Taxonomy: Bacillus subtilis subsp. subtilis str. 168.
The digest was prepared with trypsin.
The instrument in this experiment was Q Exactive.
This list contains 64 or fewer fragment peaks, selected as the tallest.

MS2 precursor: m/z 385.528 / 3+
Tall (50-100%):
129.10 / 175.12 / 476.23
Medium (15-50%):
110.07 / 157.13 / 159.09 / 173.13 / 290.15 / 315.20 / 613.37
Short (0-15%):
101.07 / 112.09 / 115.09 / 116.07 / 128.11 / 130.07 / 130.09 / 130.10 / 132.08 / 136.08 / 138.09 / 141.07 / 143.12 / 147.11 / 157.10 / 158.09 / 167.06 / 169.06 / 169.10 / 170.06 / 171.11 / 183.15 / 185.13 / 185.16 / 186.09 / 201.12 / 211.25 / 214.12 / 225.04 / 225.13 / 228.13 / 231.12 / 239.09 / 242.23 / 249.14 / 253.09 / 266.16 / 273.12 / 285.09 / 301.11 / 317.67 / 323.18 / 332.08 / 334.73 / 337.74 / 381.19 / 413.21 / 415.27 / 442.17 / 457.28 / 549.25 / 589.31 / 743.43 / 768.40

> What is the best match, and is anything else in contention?
KHDQGLWDR 99%

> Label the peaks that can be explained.
- y1, 175.12
- y2, 290.15
- y3, 476.23
- y4, 589.31
- b2, 266.16
- b3, 381.19
- y1-NH3, 158.09
- y2-NH3, 273.12
- b2-NH3, 249.14
- DQG internal, 301.11
- immonium Q, 101.07
- immonium H, 110.07
- immonium R-NH3, 112.09
- immonium W, 159.09

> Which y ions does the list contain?
y1, y2, y3 and y4.

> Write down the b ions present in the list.
b2 and b3.

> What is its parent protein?
Uncharacterized protein YwhD (ywhD, P70996), residues 150 to 158.

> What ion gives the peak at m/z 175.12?
m/z 175.12, ion y1, the last residue (R), charge 1+.